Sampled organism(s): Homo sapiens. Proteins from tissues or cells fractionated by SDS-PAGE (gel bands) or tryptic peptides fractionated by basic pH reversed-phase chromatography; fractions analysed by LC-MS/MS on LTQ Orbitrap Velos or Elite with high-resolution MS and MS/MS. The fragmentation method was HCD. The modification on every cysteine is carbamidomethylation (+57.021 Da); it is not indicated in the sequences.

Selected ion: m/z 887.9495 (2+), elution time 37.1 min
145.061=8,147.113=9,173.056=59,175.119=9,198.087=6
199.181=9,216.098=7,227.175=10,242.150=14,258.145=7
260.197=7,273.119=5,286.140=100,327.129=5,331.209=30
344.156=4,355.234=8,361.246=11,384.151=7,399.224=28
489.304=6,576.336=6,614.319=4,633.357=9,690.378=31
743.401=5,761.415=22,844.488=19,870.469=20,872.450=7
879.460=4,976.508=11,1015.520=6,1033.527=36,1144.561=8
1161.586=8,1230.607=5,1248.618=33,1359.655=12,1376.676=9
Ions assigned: {"147.113": "y1", "260.197": "y2", "361.246": "y3", "489.304": "y4", "576.336": "y5", "633.357": "y6", "690.378": "y7", "761.415": "y8", "976.508": "y10", "1033.527": "y11", "1161.586": "y12", "1248.618": "y13", "1376.676": "y14", "173.056": "b1", "286.140": "b2", "399.224": "b3", "614.319": "b5", "743.401": "y8-H2O", "872.450": "y9-NH3", "1015.520": "y11-H2O", "1144.561": "y12-NH3", "1230.607": "y13-H2O", "1359.655": "y14-NH3", "145.061": "a1", "258.145": "a2", "198.087": "internal QS-H2O", "199.181": "internal LL-CO", "216.098": "internal QS", "227.175": "internal LL", "242.150": "internal LQ", "273.119": "internal SQG", "344.156": "internal QSQ", "355.234": "internal LLQ"}
Top hit: (+43.01)-ELLQSQGSQAGGSQTLK (0.99)
Calculated mass: 1773.8857 Da; Explained intensity: 85%; Backbone bonds with an ion: 15 of 16; Species: Homo sapiens; Residues the ladder does not order: S8-Q9